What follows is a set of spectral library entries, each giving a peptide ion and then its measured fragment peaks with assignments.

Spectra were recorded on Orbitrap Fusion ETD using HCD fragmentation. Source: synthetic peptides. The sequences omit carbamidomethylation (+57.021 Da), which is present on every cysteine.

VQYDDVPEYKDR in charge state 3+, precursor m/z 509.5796
102.055	2	immonium E
117.103	16	?
129.103	8	?
136.077	19	immonium Y
147.114	4	?
175.120	13	y1+
187.109	6	?
194.082	5	?
199.109	3	int PE-CO
200.140	3	a2+
211.109	11	b2-NH3+
227.104	5	int PE
228.136	19	b2+
231.062	4	int DD
231.099	3	?
233.092	2	?
234.146	2	?
243.135	2	?
247.109	6	?
251.104	5	int YD-CO
264.135	3	?
274.189	2	?
275.104	3	?
279.099	9	int YD
290.149	3	y2+
291.158	3	y4++
386.197	3	?
390.126	3	?
394.127	45	int YDD
395.715	3	?
404.206	40	y6++
418.244	4	y3+
447.189	2	?
452.764	3	?
453.740	10	y7++
459.154	3	?
465.200	10	?
470.553	6	?
493.198	2	int YDDV
501.270	2	?
504.175	5	?
505.162	8	?
511.255	3	y8++
517.301	3	?
518.297	2	?
536.760	2	?
568.766	6	y9++
581.307	16	y4+
586.784	2	?
587.276	2	?
603.245	2	b5-H2O+
621.253	2	b5+
646.342	3	?
650.301	9	y10++
705.319	4	y11-H2O++
705.823	7	y11-NH3++
710.352	8	y5+
759.420	2	?
790.377	3	y6-NH3+
807.405	100	y6+
904.514	2	?
906.479	6	y7+
1021.504	6	y8+
1136.526	5	y9+
Posterior probability: 0.99

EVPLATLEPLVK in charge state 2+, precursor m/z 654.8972
129.103	4	y1-H2O+
130.087	3	y1-NH3+
141.103	2	?
147.114	10	y1+
169.098	3	?
183.114	8	?
183.150	63	int PL-CO
185.129	2	int LA
185.166	21	int LV-CO
199.109	4	int EP-CO
201.125	37	a2+
211.112	5	b2-H2O+
211.145	48	int PL
213.161	32	int LV
227.104	14	int EP
229.120	9	b2+
246.183	6	y2+
282.183	24	int PLA
284.199	6	?
298.141	4	?
308.162	7	b3-H2O+
310.214	5	int VPL
326.172	3	b3+
340.188	11	int LEP
365.220	7	?
383.230	10	int PLAT
389.242	3	?
393.253	3	?
411.217	5	?
415.219	2	int ATLE
421.247	4	b4-H2O+
439.257	3	b4+
456.321	46	y4+
478.305	3	?
483.309	4	y9-H2O++
496.315	3	int PLATL
510.294	2	b5+
513.301	41	?
531.834	21	y10-H2O++
540.311	3	?
540.840	97	y10++
548.818	5	?
567.354	5	y5-H2O+
585.364	13	y5+
607.348	4	?
625.360	13	int PLATLE
637.362	3	?
686.412	33	?
698.449	18	y6+
706.423	3	b7-H2O+
724.430	5	b7+
750.441	2	?
799.498	59	y7+
835.495	5	?
852.523	7	y8-H2O+
870.535	100	y8+
921.436	2	?
928.541	8	?
934.573	4	?
965.607	2	y9-H2O+
983.621	27	y9+
1025.594	27	?
1080.672	30	y10+
1096.632	11	?
Posterior probability: 0.99

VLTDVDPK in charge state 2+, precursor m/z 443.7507
101.071	1	?
102.055	4	?
115.087	3	?
120.081	4	?
127.087	2	?
129.067	2	?
129.103	19	y1-H2O+
130.087	6	y1-NH3+
143.119	9	?
147.114	12	y1+
155.082	3	?
158.094	1	?
159.077	2	?
159.114	1	?
169.098	2	?
169.134	2	?
171.113	5	?
171.150	2	?
173.093	1	?
173.129	2	?
175.120	7	?
178.222	1	?
183.150	2	?
185.094	1	int DP-CO
185.166	41	a2+
187.108	1	?
187.145	2	int LT-CO
189.088	1	int TD-CO
197.130	1	int LT-H2O
201.099	3	?
201.124	2	?
213.088	3	int DP
213.161	13	b2+
215.141	3	int LT
217.084	5	int TD
226.156	12	y2-H2O+
244.167	100	y2+
244.196	1	?
258.147	1	?
314.147	3	?
316.154	2	int TDV
322.176	3	?
322.678	7	?
323.175	2	?
330.171	1	int LTD
358.138	26	?
359.200	6	?
431.180	6	int TDVD
441.167	1	?
458.264	6	y4+
526.254	4	?
544.261	3	?
573.291	4	y5+
575.303	1	?
625.325	4	b6-H2O+
628.309	2	?
643.338	4	b6+
644.347	6	?
674.340	33	y6+
684.382	3	?
685.383	3	?
715.393	4	?
787.421	8	y7+
789.404	3	?
Posterior probability: 0.99

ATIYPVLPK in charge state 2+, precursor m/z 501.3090
100.076	11	?
110.061	4	?
110.072	4	?
120.082	10	?
127.088	6	?
129.103	16	y1-H2O+
130.087	5	y1-NH3+
136.077	21	immonium Y
143.118	2	?
145.098	28	a2+
147.114	13	y1+
155.083	7	b2-H2O+
169.134	8	int PV-CO
171.114	2	?
173.093	28	b2+
175.121	7	?
178.220	4	?
183.150	2	?
187.145	16	int TI-CO
197.130	21	int PV
199.181	2	?
201.125	5	?
213.088	2	?
215.140	12	int TI
226.156	9	y2-H2O+
227.104	2	?
233.167	2	?
243.136	2	?
244.138	2	?
244.167	66	y2+
249.161	26	int IY-CO
261.125	2	int YP
268.167	49	b3-H2O+
277.156	10	int IY
277.191	13	y5++
286.178	5	b3+
310.214	22	int PVL
357.252	18	y3+
358.722	7	y6++
360.195	9	int YPV
374.209	2	int IYP
421.248	2	?
423.298	2	?
445.284	10	?
456.318	4	y4+
473.280	25	int IYPV
483.189	7	?
492.300	2	parent-H2O++
514.304	2	?
515.299	4	?
553.375	100	y5+
558.369	2	?
586.358	8	?
672.409	5	?
698.423	5	?
716.296	2	?
716.440	82	y6+
716.588	2	?
724.345	2	?
775.394	2	?
829.525	36	y7+
903.477	5	?
940.556	2	?
1000.514	4	?
Posterior probability: 0.99

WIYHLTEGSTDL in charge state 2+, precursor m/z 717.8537
101.072	53	?
110.072	21	immonium H
120.081	15	?
129.103	26	?
132.103	53	y1+
136.077	15	immonium Y
147.114	23	?
159.093	51	immonium W
170.061	15	?
171.078	18	?
178.218	16	?
187.109	15	?
189.088	22	?
200.143	16	?
201.124	53	?
212.093	16	?
217.083	56	?
229.119	25	y2-H2O+
243.136	14	?
247.130	92	y2+
251.152	13	?
255.150	31	?
268.167	15	?
272.178	100	a2+
285.122	17	?
286.105	14	?
286.177	17	?
300.173	29	b2+
301.133	25	?
303.133	30	?
374.210	13	?
402.203	29	?
414.217	42	int IYH
463.234	16	b3+
503.792	46	?
552.319	28	?
572.306	25	a4+
600.295	45	b4+
600.843	40	?
601.358	27	?
634.404	27	?
685.381	25	a5+
701.333	19	?
713.377	53	b5+
796.423	15	b6-H2O+
814.432	28	b6+
925.462	19	b7-H2O+
933.565	30	?
934.551	37	?
943.480	28	b7+
1000.493	27	b8+
1004.441	19	?
1006.577	17	?
1032.621	18	?
1033.630	37	?
1069.517	20	b9-H2O+
1087.529	13	b9+
1088.539	18	?
1103.618	16	?
1117.530	13	y10-H2O+
1132.686	14	?
1135.549	13	y10+
1303.598	21	b11+
1304.611	21	b11+ isotope
Posterior probability: 0.99